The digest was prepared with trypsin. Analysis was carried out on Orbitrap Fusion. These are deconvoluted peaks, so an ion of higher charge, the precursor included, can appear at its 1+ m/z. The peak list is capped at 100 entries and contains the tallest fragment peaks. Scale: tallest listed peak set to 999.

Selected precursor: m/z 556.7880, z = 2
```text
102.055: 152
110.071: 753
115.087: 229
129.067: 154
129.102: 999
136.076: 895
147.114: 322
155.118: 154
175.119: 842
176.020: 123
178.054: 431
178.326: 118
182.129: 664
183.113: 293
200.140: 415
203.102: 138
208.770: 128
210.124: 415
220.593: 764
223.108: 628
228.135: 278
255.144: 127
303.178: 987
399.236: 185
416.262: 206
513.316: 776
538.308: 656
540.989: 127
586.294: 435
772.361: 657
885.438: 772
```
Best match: QVIGEPADQR (very high, 99%)
Modifications: none
Monoisotopic mass: 1111.5622 Da
Bond coverage: 5 of 9
Measured neutral mass: 1111.561 Da
Order not shown by the fragments: Q1-V2, G4-E5, P6-D8
Peaks accounted for: 175.119 (y_1), 303.178 (y_2), 586.294 (y_5), 772.361 (y_7), 885.438 (y_8), 228.135 (b_2), 210.124 (b_2-H2O), 200.140 (a_2), 102.055 (immonium E)